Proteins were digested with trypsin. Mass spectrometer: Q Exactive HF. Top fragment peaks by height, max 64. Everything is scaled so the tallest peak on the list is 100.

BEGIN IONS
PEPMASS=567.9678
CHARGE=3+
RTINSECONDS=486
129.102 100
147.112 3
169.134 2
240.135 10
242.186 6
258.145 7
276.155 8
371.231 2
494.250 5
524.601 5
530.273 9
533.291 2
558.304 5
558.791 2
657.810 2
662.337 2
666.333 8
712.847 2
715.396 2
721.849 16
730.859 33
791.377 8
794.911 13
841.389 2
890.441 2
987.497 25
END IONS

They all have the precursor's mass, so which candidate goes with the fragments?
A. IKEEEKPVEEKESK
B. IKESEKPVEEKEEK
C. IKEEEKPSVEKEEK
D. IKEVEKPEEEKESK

The answer is B, IKESEKPVEEKEEK. b and y ions matched: 6 for A, 15 for B, 9 for C and 6 for D.

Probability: 0.99
Fragment ions: y1-H2O = 129.102; y1 = 147.112; b2 = 242.186; y2-H2O = 258.145; y2 = 276.155; b3 = 371.231; y8++ = 494.250; y13+++ = 530.273; y4 = 533.291; y9++ = 558.304; y5 = 662.337; y11++ = 666.333; b6 = 715.396; y12-H2O++ = 721.849; y12++ = 730.859; y6 = 791.377; y13++ = 794.911; y7 = 890.441; y8 = 987.497